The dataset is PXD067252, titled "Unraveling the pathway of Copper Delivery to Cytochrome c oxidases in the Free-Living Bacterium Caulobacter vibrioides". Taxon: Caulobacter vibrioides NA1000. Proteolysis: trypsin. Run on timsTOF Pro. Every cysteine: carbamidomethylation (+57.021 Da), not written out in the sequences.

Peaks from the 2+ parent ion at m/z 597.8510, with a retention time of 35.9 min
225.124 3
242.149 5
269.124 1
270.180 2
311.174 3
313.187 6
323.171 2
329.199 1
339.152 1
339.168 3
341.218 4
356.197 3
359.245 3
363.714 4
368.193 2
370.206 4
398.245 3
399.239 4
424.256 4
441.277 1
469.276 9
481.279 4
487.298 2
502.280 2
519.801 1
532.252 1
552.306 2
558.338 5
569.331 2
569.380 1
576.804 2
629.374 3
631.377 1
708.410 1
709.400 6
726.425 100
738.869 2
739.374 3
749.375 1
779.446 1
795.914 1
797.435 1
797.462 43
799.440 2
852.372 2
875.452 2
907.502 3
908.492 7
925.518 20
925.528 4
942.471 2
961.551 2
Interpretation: GVLQAPAAQLAR (99%)
Modifications: none; Calculated mass: 1193.6881 Da; Error: -0.5 ppm; Intensity explained: 80%; Backbone bonds with an ion: 9 of 11; Protein's organism: Caulobacter vibrioides; Precursor neutral mass: 1193.687 Da; Peptide ends: one end was not made by the enzyme; Residues the ladder does not order: L10-R12
Ion assignments:
242.149 → LQ internal
270.180 → b3
311.174 → APAA internal
313.187 → LQA internal
341.218 → VLQ internal
359.245 → y3
363.714 → y7²⁺
368.193 → QAPA internal
398.245 → b4
399.239 → y8²⁺
469.276 → b5
481.279 → PAAQL internal
487.298 → y4
519.801 → y10²⁺
558.338 → y5
569.331 → y11²⁺
629.374 → y6
708.410 → b8
709.400 → y7-NH3
726.425 → y7
797.462 → y8
908.492 → y9-NH3
925.518 → y9